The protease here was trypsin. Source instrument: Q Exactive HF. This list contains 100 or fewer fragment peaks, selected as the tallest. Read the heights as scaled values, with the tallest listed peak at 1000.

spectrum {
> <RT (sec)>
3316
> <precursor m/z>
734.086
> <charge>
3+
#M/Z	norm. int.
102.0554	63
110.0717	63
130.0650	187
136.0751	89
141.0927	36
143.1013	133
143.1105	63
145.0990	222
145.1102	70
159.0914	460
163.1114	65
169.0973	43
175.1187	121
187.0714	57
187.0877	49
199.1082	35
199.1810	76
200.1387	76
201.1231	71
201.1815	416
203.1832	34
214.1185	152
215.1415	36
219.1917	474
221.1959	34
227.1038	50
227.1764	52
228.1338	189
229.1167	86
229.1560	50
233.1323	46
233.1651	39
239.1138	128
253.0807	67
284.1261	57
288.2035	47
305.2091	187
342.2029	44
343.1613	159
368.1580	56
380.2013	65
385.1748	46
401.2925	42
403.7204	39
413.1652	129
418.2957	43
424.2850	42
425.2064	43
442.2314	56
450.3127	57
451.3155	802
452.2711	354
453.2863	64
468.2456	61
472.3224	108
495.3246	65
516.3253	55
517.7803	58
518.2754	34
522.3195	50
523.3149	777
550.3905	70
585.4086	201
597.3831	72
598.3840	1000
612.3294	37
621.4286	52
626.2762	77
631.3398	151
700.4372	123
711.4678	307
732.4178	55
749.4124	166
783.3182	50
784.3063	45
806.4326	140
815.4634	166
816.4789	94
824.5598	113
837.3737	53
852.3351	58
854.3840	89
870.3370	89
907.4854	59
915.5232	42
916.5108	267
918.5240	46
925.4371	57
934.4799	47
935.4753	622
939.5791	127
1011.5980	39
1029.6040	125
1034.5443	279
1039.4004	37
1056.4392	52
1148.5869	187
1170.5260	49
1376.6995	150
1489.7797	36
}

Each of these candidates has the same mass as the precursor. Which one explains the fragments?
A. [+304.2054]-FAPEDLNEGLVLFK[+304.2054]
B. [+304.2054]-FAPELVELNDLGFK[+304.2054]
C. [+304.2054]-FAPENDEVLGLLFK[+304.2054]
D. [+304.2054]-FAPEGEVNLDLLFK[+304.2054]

D
Per candidate, the matched b and y ions number 6 for A, 4 for B, 8 for C and 13 for D.

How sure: 99%
Assignments: immonium E = 102.0554, tag ion = 305.2091, int(LDL) = 342.2029, int(EVN) = 343.1613, int(PEGE) = 413.1652, a1 = 424.2850, int(VNLD) = 442.2314, y1 = 451.3155, a2 = 495.3246, b2 = 523.3149, y2 = 598.3840, int(PEGEVN) = 626.2762, y3 = 711.4678, b4 = 749.4124, b5 = 806.4326, y4 = 824.5598, a6 = 907.4854, b6 = 935.4753, y5 = 939.5791, b7 = 1034.5443, b8 = 1148.5869, b10 = 1376.6995, b11 = 1489.7797